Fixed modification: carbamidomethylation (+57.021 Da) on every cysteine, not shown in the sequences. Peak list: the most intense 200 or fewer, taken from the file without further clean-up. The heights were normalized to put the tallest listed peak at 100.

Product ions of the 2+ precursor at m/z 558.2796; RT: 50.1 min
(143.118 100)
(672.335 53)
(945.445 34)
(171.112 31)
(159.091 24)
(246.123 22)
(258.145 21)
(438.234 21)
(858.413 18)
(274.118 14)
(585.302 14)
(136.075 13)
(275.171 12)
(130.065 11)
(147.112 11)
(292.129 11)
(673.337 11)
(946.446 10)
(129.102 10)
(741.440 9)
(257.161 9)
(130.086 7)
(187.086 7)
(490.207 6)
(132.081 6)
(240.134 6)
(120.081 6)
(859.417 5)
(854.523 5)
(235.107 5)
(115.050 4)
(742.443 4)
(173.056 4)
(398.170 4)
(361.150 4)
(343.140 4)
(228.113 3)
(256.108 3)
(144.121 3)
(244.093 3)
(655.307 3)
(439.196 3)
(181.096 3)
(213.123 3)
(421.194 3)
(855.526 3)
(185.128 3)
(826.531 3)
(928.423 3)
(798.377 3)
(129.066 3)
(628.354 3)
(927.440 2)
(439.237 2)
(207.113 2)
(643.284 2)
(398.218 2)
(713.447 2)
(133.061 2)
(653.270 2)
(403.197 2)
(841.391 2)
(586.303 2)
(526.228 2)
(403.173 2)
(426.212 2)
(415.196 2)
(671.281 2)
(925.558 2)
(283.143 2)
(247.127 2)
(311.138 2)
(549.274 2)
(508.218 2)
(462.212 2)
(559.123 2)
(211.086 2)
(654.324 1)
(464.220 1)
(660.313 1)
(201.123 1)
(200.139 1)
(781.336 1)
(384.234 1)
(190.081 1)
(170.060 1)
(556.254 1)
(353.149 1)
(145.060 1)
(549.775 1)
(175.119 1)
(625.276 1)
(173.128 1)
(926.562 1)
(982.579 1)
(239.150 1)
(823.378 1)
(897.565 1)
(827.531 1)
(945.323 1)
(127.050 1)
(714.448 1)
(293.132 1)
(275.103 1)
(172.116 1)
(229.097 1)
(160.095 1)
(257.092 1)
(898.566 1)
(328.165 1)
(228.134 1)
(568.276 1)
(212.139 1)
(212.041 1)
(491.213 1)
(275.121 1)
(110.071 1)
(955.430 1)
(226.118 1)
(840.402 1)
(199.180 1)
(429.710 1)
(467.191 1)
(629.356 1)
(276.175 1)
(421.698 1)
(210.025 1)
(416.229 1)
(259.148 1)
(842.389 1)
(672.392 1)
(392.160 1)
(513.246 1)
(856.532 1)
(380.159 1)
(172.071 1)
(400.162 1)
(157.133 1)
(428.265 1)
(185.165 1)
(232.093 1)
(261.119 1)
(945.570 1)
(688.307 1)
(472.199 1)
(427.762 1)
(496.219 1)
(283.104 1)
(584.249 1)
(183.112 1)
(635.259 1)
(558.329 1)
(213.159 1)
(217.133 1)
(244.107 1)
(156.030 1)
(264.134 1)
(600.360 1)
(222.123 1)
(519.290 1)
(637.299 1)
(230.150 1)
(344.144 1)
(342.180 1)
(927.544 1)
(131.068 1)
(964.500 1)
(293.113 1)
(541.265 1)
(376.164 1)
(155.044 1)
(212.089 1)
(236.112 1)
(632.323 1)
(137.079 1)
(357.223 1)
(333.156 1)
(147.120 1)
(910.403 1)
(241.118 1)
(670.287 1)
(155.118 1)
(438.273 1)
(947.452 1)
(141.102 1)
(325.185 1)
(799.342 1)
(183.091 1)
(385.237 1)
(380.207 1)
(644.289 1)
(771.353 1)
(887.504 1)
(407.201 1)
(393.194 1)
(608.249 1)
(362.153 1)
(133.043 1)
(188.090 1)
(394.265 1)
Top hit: GLSWSFYQK (prob. 99%)
PTMs: none | Elemental formula: C54H74N12O14 | Calculated mass: 1114.5447 Da | Precursor mass error: -0.1 ppm | Matched intensity: 75% | Bonds covered: 7 of 8 | Measured neutral mass: 1114.545 Da | Residues the ladder does not order: G1-L2
Interpreted peaks:
143.12  a2
672.34  y5
945.45  y7
171.11  b2
159.09  immonium W
246.12  internal SW-28
258.15  b3
438.23  y3
858.41  y6
274.12  internal SW
585.30  y4
136.08  immonium Y
275.17  y2
147.11  y1
292.13  internal YQ
673.34  y5 iso1
946.45  y7 iso1
129.10  y1-18
257.16  y2-18
130.09  y1-17
240.13  b3-18
120.08  immonium F
859.42  y6 iso1
235.11  internal SF
398.17  internal SFY
361.15  internal SWS
343.14  internal SWS-18
256.11  internal SW-18
144.12  a2 iso1
655.31  y5-17
439.20  internal FYQ
421.19  y6-17^2
928.42  y7-17
927.44  y7-18
439.24  y3 iso1
207.11  internal SF-28
841.39  b7
586.30  y4 iso1
526.23  internal SFYQ
426.21  b4-18
283.14  internal FY-28
247.13  internal SW-28 iso1
311.14  internal FY
549.27  precursor-18^2
508.22  internal SWSF
654.32  y5-18
464.22  y7-18^2
660.31  b6-18
201.12  internal LS
549.78  precursor-18^2 iso1
173.13  internal LS-28
823.38  b7-18
293.13  internal YQ iso1
172.12  b2 iso1
160.10  immonium W iso1
568.28  y4-17
275.12  internal SW iso1
840.40  y6-18
429.71  y6^2
276.18  y2 iso1
421.70  y6-17^2 iso1
259.15  b3 iso1
842.39  b7 iso1
513.25  b5-18
380.16  internal SFY-18
584.25  internal WSFY
183.11  internal LS-18
264.13  internal YQ-28
230.15  a3
344.14  internal SWS-18 iso1
236.11  internal SF iso1
137.08  immonium Y iso1
947.45  y7 iso2
362.15  internal SWS iso1

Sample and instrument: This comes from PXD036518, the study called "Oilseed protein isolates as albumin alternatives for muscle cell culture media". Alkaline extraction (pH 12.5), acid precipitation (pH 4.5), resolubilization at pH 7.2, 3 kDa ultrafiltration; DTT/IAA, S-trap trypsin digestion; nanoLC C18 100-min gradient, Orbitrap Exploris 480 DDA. Recorded for this sample: organism: Brassica napus; material: rapeseed protein isolate; extract: alkaline extraction, acid precipitation, soluble at pH 7.2, ultrafiltration 3 kDa. Enzymatic digestion was performed using trypsin. The mass spectrometer used was Orbitrap Exploris 480, with HCD as the fragmentation method.